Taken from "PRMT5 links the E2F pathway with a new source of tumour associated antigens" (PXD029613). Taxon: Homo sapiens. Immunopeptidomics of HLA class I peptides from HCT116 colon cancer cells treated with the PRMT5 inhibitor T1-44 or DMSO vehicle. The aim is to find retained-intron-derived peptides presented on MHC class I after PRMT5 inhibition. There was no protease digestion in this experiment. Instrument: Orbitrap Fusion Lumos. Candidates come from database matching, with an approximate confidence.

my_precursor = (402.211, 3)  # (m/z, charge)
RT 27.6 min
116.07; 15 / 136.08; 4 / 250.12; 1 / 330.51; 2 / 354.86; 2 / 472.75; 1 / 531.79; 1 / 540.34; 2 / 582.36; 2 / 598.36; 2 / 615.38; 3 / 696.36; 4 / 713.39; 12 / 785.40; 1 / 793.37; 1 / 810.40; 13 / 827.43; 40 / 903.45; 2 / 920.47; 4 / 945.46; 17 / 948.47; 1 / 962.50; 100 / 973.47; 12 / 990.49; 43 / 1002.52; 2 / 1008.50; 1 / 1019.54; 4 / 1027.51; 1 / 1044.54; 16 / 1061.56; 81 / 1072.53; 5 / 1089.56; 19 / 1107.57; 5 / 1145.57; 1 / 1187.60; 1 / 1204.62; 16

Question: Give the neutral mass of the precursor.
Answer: By the relation M = (m/z − 1.00728) × 3, M is 1203.611 Da.

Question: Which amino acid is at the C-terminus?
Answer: Proline, i.e. P.

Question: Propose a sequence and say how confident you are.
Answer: {"RERRDNYVP": "99%"}

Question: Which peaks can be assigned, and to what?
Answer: y1+ 116.07, imm. Y 136.08, b4+ 598.36, b5-NH3+ 696.36, b5+ 713.39, b6-NH3+ 810.40, b6+ 827.43, a7+ 962.50, b7-NH3+ 973.47, b7+ 990.49, a8+ 1061.56, b8-NH3+ 1072.53, b8+ 1089.56, p+ 1204.62

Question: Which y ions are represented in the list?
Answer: y1.